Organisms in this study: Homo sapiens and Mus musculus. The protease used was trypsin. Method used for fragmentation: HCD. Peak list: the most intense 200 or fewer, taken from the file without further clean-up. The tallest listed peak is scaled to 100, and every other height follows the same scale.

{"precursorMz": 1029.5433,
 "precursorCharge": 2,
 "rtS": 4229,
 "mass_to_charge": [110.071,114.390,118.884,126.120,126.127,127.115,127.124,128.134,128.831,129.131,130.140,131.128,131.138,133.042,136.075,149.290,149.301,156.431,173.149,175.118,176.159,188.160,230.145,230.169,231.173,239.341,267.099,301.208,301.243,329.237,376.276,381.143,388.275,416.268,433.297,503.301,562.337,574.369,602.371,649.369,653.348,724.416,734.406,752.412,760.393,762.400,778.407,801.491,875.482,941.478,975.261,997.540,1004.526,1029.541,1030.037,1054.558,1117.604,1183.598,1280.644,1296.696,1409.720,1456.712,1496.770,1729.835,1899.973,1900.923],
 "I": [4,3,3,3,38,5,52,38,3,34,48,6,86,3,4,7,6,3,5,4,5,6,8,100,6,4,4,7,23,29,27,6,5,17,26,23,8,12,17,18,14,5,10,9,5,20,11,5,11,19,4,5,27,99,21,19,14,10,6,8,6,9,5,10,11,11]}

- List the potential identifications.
    [TMT6plex]-VSSVC[Carbamidomethyl]LELYESEGK[TMT6plex]: 0.99

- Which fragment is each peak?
  376.276: y1; 433.297: y2; 562.337: y3; 649.369: y4; 778.407: y5; 941.478: y6; 1054.558: y7; 1183.598: y8; 1296.696: y9; 1456.712: y10; 1729.835: y13; 329.237: b1; 416.268: b2; 503.301: b3; 602.371: b4; 762.400: b5; 875.482: b6; 1004.526: b7; 1117.604: b8; 1409.720: b10; 760.393: y5-H2O; 301.243: a1; 388.275: a2; 734.406: a5; 1029.541: prec 2+; 133.042: immonium C(cam); 136.075: immonium Y; 230.169: whole tag; 126.120: reporter; 126.127: reporter; 127.124: reporter; 128.134: reporter; 129.131: reporter; 130.140: reporter; 131.138: reporter; 231.173: whole tag iso1; 1030.037: prec 2+ iso1

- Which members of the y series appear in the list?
  y1, y2, y3, y4, y5, y6, y7, y8, y9, y10 and y13.

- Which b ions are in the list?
  b1, b2, b3, b4, b5, b6, b7, b8 and b10.